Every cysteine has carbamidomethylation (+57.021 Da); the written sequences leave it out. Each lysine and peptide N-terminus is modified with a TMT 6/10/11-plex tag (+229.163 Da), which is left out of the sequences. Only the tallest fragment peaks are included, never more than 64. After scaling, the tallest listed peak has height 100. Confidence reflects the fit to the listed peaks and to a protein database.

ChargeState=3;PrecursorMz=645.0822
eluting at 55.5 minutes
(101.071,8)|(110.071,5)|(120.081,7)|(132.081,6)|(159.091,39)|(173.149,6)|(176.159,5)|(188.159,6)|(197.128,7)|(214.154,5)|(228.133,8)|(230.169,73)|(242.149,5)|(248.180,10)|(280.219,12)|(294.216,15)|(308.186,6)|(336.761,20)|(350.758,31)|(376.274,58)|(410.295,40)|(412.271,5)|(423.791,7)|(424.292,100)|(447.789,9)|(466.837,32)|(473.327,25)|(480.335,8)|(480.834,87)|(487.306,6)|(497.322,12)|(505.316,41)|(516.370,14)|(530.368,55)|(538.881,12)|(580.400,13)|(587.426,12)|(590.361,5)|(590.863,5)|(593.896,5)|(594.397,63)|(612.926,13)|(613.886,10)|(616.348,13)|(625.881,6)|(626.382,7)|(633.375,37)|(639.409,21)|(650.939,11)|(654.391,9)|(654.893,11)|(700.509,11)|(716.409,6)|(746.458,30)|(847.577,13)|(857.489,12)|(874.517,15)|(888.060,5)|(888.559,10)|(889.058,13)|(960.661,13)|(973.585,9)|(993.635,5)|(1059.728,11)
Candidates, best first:
  KLFLVQLQEK	99%
Modifications: only the fixed ones | Calculated mass: 1932.2381 Da | Error: -6.9 ppm | Share of listed intensity explained: 66% | Bond coverage: 9 of 9 | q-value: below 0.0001 | From protein: Cleavage and polyadenylation specificity factor subunit 5 (Nudt21, Q9CQF3) | Position in protein: 173-182 | Organism: Mus musculus | Neutral mass: 1932.225 Da
Ion assignments: b3++ 424.292 | b4++ 480.834 | whole tag 230.169 | b6++ 594.397 | y1 376.274 | b5++ 530.368 | y2 505.316 | y3 633.375 | b2++ 350.758 | y4 746.458 | precursor-NH3+++ 639.409 | b1++ 294.216 | y5 874.517 | y3-NH3 616.348 | b4 960.661 | b3 847.577 | b1 587.426 | y5-NH3 857.489 | b5 1059.728 | b7++ 650.939 | b2 700.509 | y6 973.585 | int(VQ) 228.133 | imm Q 101.071 | imm F 120.081 | y3-H2O++ 308.186 | y2-H2O 487.306 | int(QL) 242.149 | int(QL-CO) 214.154

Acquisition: Biological source: Mus musculus. Sample conditions: material: CD4+ T cell blasts; extract: streptavidin affinity purification; mixed: p110δ-AviTag vs control pull-down, unstimulated vs TCR-stimulated. The protease used was trypsin. Fragmentation: HCD; instrument: Q Exactive Plus.